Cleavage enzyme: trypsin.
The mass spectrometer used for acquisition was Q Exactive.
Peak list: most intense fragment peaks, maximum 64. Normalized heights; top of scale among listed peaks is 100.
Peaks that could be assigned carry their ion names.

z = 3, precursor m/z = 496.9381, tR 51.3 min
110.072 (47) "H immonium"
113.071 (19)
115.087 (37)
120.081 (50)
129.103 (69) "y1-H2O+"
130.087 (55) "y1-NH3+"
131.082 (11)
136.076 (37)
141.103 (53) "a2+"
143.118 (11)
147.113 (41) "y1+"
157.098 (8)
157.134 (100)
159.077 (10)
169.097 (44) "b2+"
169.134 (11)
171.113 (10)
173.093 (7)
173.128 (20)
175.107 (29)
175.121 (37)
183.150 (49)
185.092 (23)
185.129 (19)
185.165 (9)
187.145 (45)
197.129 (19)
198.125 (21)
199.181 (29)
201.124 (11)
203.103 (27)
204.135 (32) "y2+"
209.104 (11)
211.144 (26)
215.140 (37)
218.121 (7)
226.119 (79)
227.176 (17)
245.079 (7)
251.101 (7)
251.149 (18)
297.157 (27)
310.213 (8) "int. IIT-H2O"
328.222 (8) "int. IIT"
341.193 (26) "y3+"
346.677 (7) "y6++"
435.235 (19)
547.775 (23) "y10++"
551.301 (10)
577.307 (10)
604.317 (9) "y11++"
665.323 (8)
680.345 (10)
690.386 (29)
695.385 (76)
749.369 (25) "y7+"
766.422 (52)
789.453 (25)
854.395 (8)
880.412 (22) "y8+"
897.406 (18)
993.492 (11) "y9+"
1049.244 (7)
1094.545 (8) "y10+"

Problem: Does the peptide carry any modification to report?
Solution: The answer is no.

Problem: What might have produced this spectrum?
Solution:
1. APIITIMGHVDHGK: 99%

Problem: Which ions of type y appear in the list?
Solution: y1, y2, y3, y6, y7, y8, y9, y10 and y11.

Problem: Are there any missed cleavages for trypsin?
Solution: Zero.

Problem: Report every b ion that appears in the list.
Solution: b2.

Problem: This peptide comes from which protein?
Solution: Translation initiation factor IF-2 (infB, A1B587), residues 348 to 361.